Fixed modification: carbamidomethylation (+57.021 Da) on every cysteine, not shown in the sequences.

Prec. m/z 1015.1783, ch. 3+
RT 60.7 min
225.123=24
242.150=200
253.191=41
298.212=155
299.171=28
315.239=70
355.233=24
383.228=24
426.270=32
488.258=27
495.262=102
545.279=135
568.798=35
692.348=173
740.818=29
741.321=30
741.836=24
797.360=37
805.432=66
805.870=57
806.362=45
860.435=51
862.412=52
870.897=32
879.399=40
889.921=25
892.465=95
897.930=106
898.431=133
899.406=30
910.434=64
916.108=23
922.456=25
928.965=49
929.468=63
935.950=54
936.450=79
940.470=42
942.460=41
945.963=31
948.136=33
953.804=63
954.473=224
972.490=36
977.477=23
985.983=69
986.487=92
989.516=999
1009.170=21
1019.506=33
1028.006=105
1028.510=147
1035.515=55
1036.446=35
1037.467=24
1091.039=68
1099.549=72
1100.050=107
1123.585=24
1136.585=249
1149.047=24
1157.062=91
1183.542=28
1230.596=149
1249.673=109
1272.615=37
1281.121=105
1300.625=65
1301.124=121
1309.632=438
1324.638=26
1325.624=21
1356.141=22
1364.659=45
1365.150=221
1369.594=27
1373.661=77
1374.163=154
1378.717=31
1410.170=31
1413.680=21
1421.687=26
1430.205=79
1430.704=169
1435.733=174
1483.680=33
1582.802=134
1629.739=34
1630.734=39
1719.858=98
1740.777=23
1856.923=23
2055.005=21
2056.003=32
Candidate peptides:
  ALLQGTFDQVNHHFGELFPSLFGGGQAR (99%)
Calculated mass: 3042.5100 Da
Mass error: +1.0 ppm
Backbone bonds with an ion: 22 of 27
From protein: Chromosome partition protein Smc (smc, Q0KA09)
Protein positions: 1015-1042
Organism: Cupriavidus necator
Neutral mass: 3042.513 Da
Order taken from the database: A1-L2, G24-R28
Matched peaks:
mz,ion
242.150,internal-LQ
298.212,b3+
299.171,internal-LQG
355.233,internal-LLQ
426.270,b4+
488.258,y5+
495.262,y10++
545.279,y6+
568.798,y11++
692.348,y7+
805.432,y8+
860.435,y16++
892.465,y9+
897.930,b16++
898.431,b16++ 13C
916.108,y25+++
928.965,y17++
929.468,y17++ 13C
945.963,b17-NH3++
953.804,y26+++
954.473,b17++
972.490,y10-NH3+
977.477,y18-NH3++
985.983,y18++
986.487,y18++ 13C
989.516,y10+
1009.170,parent-H2O+++
1028.006,b18++
1028.510,b18++ 13C
1035.515,y19++
1091.039,y20-NH3++
1099.549,y20++
1100.050,y20++ 13C
1136.585,y11+
1157.062,y21++
1230.596,y22++
1249.673,y12+
1272.615,y23-NH3++
1281.121,y23++
1300.625,y24-H2O++
1301.124,y24-NH3++
1309.632,y24++
1364.659,y25-H2O++
1365.150,y25-NH3++
1373.661,y25++
1374.163,y25++ 13C
1378.717,y13+
1421.687,y26-NH3++
1430.205,y26++
1430.704,y26++ 13C
1435.733,y14+
1582.802,y15+
1719.858,y16+
1856.923,y17+
2055.005,b18+
2056.003,b18+ 13C

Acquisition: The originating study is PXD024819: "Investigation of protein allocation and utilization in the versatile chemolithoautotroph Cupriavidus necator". Sample from Cupriavidus necator H16. Sample conditions: strain: H16 (DSM 428); genome: GCA_000009285.2; material: whole cells; setting: chemostat steady state; medium: minimal medium, ammonium limitation (fructose carbon source); dilution rate: 0.20 per hour. Enzyme used for proteolysis: trypsin. Spectra were acquired by HCD fragmentation; the instrument was Q Exactive HF.